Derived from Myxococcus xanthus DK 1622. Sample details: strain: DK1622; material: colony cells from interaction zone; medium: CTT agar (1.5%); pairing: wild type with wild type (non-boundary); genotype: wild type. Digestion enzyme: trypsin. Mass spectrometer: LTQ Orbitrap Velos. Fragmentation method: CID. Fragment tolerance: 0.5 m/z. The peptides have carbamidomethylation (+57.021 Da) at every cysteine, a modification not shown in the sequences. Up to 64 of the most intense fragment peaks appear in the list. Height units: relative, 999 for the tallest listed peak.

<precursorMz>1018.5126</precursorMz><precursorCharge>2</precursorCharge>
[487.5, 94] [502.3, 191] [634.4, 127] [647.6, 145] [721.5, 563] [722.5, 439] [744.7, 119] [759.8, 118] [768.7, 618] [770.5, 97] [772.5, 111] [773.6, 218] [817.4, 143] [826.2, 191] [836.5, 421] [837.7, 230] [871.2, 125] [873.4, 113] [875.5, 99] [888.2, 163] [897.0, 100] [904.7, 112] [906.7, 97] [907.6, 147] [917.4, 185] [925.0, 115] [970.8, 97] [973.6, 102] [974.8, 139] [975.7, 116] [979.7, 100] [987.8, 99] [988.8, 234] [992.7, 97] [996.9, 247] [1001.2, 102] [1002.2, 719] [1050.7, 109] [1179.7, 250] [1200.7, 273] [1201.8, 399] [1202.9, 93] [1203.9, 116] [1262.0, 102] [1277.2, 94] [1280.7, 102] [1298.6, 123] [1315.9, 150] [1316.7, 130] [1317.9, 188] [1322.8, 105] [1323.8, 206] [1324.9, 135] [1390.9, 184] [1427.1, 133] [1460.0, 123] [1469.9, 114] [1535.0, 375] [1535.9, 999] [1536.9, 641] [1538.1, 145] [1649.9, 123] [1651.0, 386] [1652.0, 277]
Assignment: STVVDPDGSENTISFLNLK (confidence 0.95)
Molecular formula: C88H142N22O33; Error: -0.2 ppm; Intensity explained: 13%; Bond coverage: 6 of 18; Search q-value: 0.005; Species: Myxococcus xanthus; Measured neutral mass: 2035.011 Da
Interpreted peaks:
* 487.5 = y4
* 634.4 = y5
* 721.5 = y6
* 1322.8 = y12
* 1535.0 = y14
* 1649.9 = y15
* 502.3 = b5
* 1298.6 = b13-NH3